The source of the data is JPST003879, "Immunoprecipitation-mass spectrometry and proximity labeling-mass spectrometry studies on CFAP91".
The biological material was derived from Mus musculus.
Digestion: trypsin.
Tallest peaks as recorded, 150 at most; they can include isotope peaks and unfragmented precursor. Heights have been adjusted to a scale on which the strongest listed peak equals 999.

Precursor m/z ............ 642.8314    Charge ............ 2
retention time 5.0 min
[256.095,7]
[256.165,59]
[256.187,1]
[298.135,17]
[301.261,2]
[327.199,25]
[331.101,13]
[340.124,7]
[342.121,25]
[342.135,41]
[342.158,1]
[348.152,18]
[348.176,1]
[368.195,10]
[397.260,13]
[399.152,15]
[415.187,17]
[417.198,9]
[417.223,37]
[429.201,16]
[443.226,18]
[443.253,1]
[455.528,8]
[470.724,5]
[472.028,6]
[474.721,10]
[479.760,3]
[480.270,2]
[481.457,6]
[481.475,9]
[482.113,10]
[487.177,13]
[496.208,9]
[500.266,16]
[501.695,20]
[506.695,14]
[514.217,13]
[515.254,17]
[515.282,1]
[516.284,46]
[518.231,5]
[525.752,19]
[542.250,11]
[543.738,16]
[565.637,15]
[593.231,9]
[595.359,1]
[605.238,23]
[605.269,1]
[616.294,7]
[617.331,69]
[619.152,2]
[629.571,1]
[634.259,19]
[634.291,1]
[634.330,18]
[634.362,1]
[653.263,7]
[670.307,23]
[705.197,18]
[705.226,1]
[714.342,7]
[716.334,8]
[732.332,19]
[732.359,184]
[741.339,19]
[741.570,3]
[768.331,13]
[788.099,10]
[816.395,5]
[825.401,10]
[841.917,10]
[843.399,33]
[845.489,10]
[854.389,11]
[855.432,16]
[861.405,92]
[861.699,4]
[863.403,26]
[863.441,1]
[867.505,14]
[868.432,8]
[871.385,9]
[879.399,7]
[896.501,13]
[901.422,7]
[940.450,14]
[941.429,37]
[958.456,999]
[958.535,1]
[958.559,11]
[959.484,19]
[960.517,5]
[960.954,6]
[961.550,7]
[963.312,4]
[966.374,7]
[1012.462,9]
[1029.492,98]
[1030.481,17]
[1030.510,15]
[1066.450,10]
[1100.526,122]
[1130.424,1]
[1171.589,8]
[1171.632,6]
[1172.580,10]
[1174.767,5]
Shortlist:
1) LAAAPEDTVQNR (very high, 99%)
Mods: none
Mass error: +1.0 ppm
Share of listed intensity explained: 68%
Backbone bonds with an ion: 8 of 11
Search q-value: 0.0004
Residues whose order the peaks leave open: L1-A2, Q10-R12
Fragment matches:
  256.165 b3
  327.199 b4
  417.223 y3
  443.226 int TVQN
  470.724 y8-H2O++
  515.254 y9++
  516.284 y4
  542.250 y10-NH3++
  617.331 y5
  714.342 y6-H2O
  732.359 y6
  843.399 y7-H2O
  861.405 y7
  868.432 b9
  940.450 y8-H2O
  941.429 y8-NH3
  958.456 y8
  1012.462 y9-NH3
  1029.492 y9
  1100.526 y10